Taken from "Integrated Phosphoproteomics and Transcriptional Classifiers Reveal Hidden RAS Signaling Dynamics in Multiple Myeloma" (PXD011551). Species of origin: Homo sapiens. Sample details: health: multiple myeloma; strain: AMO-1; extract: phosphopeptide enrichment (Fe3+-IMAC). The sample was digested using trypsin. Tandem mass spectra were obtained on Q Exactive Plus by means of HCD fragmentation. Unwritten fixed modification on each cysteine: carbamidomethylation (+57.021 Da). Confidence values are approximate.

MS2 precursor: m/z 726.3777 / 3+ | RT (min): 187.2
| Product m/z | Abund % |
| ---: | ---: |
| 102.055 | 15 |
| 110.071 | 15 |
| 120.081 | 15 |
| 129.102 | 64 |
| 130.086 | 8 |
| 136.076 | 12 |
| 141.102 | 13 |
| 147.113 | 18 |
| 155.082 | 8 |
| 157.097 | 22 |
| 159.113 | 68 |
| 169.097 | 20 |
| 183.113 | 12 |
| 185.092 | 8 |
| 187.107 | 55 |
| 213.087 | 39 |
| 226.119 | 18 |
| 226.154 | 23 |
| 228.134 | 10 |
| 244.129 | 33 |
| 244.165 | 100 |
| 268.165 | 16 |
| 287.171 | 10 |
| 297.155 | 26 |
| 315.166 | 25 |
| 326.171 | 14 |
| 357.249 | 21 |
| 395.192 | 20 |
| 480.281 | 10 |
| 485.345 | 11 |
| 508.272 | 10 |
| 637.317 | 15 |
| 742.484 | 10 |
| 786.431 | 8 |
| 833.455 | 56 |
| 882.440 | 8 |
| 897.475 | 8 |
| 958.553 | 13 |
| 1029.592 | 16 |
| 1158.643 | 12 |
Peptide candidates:
1. VSVGAPDLS[+79.9663]LEASEGSIKLPK - 99%
Theoretical neutral mass: 2176.1028 Da
Matched intensity: 79%
Bond coverage: 10 of 20
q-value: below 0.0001
Measured neutral mass: 2176.111 Da
What each peak is:
imm(E): 102.055
y1-H2O: 129.102
y1-NH3: 130.086
y1: 147.113
int(VG): 157.097
a2: 159.113
b2-H2O: 169.097
int(PD-CO): 185.092
b2: 187.107
int(PD): 213.087
int(GAP): 226.119
y2-H2O: 226.154
int(VGA): 228.134
int(SVG): 244.129
y2: 244.165
b3-H2O: 268.165
int(SVGA): 315.166
int(PDL): 326.171
y3: 357.249
y4: 485.345
y7: 742.484
y16-H3PO4++: 833.455
y16++: 882.440
y9: 958.553
y10: 1029.592
y11: 1158.643